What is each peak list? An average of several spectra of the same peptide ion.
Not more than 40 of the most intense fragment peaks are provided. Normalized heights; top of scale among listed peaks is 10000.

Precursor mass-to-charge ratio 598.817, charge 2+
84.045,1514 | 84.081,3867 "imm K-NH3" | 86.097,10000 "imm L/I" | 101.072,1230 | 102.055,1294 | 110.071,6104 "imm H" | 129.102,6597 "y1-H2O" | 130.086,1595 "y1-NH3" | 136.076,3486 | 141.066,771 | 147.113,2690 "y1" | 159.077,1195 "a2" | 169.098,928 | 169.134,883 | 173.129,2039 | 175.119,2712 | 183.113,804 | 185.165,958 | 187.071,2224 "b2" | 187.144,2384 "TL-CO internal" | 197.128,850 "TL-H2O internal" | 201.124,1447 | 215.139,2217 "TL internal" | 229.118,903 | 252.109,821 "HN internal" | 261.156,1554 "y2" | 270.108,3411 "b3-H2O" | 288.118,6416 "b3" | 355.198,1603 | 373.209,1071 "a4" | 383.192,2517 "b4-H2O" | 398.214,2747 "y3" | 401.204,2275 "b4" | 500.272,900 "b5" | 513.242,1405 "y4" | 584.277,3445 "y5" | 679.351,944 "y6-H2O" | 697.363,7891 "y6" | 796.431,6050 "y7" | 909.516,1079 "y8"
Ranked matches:
1. ADTLVIADHNK	99%
Mods: none
Elemental formula: C51H85N15O18
Calculated mass: 1195.6197 Da
Cleavages seen: 9 of 10
From protein: Phenylalanine--tRNA ligase beta subunit (pheT, P07395)
Protein positions: 299-309
Order not fixed by the main ion series: A1-D2

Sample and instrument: Organism of origin: Escherichia coli. For these spectra the fragmentation method was HCD.